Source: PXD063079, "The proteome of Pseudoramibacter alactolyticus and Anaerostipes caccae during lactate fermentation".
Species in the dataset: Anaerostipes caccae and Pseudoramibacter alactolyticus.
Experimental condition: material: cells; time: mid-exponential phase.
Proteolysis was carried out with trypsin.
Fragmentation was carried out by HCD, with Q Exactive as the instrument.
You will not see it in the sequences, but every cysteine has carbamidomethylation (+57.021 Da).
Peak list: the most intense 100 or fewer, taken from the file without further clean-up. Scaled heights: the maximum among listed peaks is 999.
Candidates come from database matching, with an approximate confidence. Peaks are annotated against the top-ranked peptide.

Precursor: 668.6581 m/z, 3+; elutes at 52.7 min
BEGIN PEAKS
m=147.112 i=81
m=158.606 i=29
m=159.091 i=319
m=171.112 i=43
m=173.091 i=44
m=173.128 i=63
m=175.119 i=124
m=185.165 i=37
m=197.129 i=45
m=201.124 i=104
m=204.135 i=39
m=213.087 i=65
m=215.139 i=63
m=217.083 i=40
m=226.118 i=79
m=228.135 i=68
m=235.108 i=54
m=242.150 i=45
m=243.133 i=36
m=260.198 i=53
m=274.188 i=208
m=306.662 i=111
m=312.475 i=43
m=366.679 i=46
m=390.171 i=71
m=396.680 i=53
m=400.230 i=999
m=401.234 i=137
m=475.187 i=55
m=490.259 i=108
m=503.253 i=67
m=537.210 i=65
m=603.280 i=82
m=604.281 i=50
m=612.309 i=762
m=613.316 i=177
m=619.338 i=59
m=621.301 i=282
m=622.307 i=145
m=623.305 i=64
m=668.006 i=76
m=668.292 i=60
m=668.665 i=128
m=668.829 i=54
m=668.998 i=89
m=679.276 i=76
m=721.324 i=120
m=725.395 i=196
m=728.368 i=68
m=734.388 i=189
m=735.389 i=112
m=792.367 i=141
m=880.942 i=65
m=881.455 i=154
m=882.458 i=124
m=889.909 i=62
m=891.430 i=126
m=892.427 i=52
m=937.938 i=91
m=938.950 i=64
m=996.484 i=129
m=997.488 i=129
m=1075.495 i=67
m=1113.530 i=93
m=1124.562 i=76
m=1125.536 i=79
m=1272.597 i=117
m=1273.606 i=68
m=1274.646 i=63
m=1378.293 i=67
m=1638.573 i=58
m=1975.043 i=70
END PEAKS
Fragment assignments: y1 +R = 175.119 | y3 +PQ = 400.230 | y5 +PD = 612.309 | y5^2 = 306.662 | y6 +I = 725.395 | y9 +DSW = 1113.530 | b3 +IM[+15.9949]E = 390.171 | b4 +L = 503.253 | b6 +M[+15.9949]A = 721.324 | b7 +A = 792.367 | b8 +V = 891.430 | b2-64 = 197.129 | b7-64 = 728.368 | b10-18 = 1075.495 | internal-AV = 171.112 | internal-PD = 213.087 | internal-EL-28 = 215.139 | internal-PQ = 226.118 | internal-AAV = 242.150 | internal-EL = 243.133 | imm(W) = 159.091 | y3 isotope = 401.234 | y5 isotope = 613.316 | b8 isotope = 892.427
Suggested sequence: IM[+15.9949]ELM[+15.9949]AAVDSWIPDPQR
Conf.: confident
Modified residues: oxidation on M2 and oxidation on M5; Molecular formula: C87H138N22O28S2; Monoisotopic mass: 2002.9492 Da; Matched intensity: 50%; Bond coverage: 9 of 16; Organism: Anaerostipes caccae; Observed mass: 2002.952 Da